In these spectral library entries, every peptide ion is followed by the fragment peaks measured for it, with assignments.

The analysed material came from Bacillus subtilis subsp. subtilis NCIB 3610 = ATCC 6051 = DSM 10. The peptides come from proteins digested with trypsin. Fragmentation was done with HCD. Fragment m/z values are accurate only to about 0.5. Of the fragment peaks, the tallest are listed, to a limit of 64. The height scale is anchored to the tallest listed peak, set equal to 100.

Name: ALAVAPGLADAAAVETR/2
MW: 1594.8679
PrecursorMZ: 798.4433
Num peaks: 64
211.08 7
213.15 7
240.12 8
242.16 19
245.13 8
251.15 7
256.14 55 b3
260.25 9
268.29 10
270.06 7
276.19 10 y2
282.11 7
284.19 8
287.11 16
288.17 8
299.15 25
311.23 7
313.22 13
327.19 36 a4
341.28 7
353.14 8
355.20 27 b4
367.14 7
369.18 12
381.23 10
383.24 11
387.14 9 y3-H2O
398.19 18 a5
400.19 15
401.19 8
412.20 10
426.29 9 b5
454.14 9
455.16 7
474.28 7
480.10 8
482.20 7
498.20 8
511.17 8
513.25 12
523.22 7 b6
539.15 10
553.22 8
585.92 32 y12²⁺
593.24 8
611.39 10
621.31 7 y13²⁺
650.21 7
652.24 7
667.26 17
668.22 10
681.32 7
685.23 12
717.32 22 y7
780.38 26
832.37 10 y8
903.40 17 y9
971.46 7
1073.49 10 y11
1084.59 13
1123.67 14
1170.64 100 y12
1171.76 35 y12 M+1
1197.67 17
Probability: 0.99

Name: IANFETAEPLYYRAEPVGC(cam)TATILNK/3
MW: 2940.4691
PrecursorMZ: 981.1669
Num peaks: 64
211.14 24
213.16 15
215.14 20
226.15 24
228.10 23
234.10 57
235.34 15
241.46 17
244.06 19
245.19 19
261.15 60 y2
262.09 49
276.96 18
284.11 18
288.14 18
299.20 61 b3
300.17 19
328.07 21
333.16 20
339.17 15
341.13 19
357.11 23
360.18 18
374.20 89 y3
391.21 21
399.00 16
401.12 17
418.03 34
441.75 18
445.94 23
457.04 19
457.94 20
462.11 20
473.11 18
487.34 24 y4
488.08 18
537.17 17
547.36 15
558.02 16
568.07 15
588.39 26 y5
659.32 27 y6 or b6-NH3
668.28 17
669.31 20
704.62 15
760.34 15 y7
782.20 16
843.37 21
846.03 15
847.13 17 y15²⁺
893.30 27
928.91 15
964.24 18
972.08 15
1033.74 100 y18²⁺
1034.51 23
1089.26 16
1090.20 19
1098.57 55
1133.86 43 y20²⁺
1173.64 22 y11
1175.67 18
1184.49 83 y21²⁺
1194.44 15
Probability: 0.98

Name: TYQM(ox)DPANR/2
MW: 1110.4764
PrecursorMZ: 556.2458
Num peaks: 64
207.05 7
228.09 7
229.17 6
231.08 6
237.13 88 a2
238.04 17
239.09 5
248.13 4
256.18 7
257.14 7
259.04 9
265.12 14 b2
289.16 4 y2
292.22 9
294.18 6
300.15 5
323.04 6
324.07 6
341.28 10
342.17 11 y3-H2O
351.05 5
352.10 11
360.14 6 y3
369.08 7
370.08 16
373.09 4
374.11 13
375.12 5
383.35 7
385.11 8
391.07 5
393.22 10 b3
415.24 34 y7-H2O²⁺
416.04 9
424.32 26 y7²⁺
440.15 7 y4-NH3
441.41 6
456.25 6
457.20 100 y4
458.16 17 y4 M+1
485.37 12
488.19 6
492.20 13
505.74 6
512.06 5
521.14 7
522.20 5
524.39 7
528.34 5
529.39 5
538.29 42
539.35 8
547.18 9 parent-H2O²⁺
547.90 7
572.10 19 y5
573.07 5 y5 M+1
655.13 15 b5
719.19 23 y6
720.19 7 y6 M+1
766.27 5
783.38 21
830.45 13
847.26 32 y7
848.18 7 y7 M+1
Probability: 0.99

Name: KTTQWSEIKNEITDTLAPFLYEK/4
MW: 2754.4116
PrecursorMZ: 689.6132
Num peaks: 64
201.11 58
213.16 12
215.15 25
217.16 25
229.12 34
243.15 27
245.16 19
259.06 11 y2-NH3
277.14 11
294.18 30
300.15 12
328.18 16
330.16 11
342.14 10
358.18 18
372.14 13
399.02 87 y6²⁺
427.36 10
434.26 10 y7²⁺
439.22 19 y3
441.26 9 b4-H2O
459.13 13 b4
462.15 9
485.23 9
520.97 13
535.70 17
552.24 15 y4
577.54 11
592.66 16
615.28 12
644.29 10
650.11 9
672.18 10
673.58 36 b11²⁺
682.11 16
699.30 17 y5
724.88 9
730.18 30 b12²⁺
780.83 17 b13²⁺
793.00 18
796.30 100 y6
797.37 50 y6 M+1
798.59 14
836.60 13
838.03 39 b14²⁺
839.16 17
861.34 14 b7
867.32 39 y7
868.43 20 y7 M+1
876.00 9
879.82 67
888.20 12
889.19 29
922.74 11
936.34 9
945.01 10 b16²⁺
965.95 16
974.42 17 b8
980.51 10 y8
1022.54 10
1042.40 9
1070.41 14
1086.99 12
1189.06 17
Probability: 0.99